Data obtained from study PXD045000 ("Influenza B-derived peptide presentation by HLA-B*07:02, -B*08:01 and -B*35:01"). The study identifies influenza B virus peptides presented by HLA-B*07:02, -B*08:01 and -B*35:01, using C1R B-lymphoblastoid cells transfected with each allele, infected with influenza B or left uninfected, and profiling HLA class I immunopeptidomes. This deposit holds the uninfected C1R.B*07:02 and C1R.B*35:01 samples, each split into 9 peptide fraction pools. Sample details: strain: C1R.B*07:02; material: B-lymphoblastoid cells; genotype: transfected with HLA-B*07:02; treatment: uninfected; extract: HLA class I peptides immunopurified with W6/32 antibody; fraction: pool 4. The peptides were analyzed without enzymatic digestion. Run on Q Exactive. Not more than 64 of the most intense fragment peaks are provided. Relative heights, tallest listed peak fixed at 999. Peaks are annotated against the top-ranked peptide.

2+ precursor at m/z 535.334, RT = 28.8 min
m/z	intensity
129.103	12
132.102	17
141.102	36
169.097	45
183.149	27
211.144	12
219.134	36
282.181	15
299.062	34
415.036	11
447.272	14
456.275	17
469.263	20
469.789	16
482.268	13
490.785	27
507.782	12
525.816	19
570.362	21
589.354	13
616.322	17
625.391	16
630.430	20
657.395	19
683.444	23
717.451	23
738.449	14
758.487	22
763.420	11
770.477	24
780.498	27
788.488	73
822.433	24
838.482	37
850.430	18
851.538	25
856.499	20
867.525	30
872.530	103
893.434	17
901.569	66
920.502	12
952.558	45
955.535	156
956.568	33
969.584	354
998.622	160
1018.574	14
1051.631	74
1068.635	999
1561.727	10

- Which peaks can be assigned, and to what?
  [(132.102, "y1 +L"), (219.134, "y2 +S"), (589.354, "y5 +KEI"), (717.451, "y6 +K"), (788.488, "y7 +A"), (901.569, "y8 +I"), (998.622, "y9 +P"), (169.097, "b2 +AP"), (282.181, "b3 +I"), (738.449, "b7"), (851.538, "b8 +I"), (469.789, "b9^2+ +S"), (770.477, "y7-18"), (141.102, "a2")]

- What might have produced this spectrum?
  APIAKKEISL, 99%

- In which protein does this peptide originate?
  SH3 and PX domain-containing protein 2A (SH3PXD2A, Q5TCZ1), residues 371 to 380.

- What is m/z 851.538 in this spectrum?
  The signal at m/z 851.538 corresponds to b8, namely the first 8 residues (APIAKKEI), charge 1+.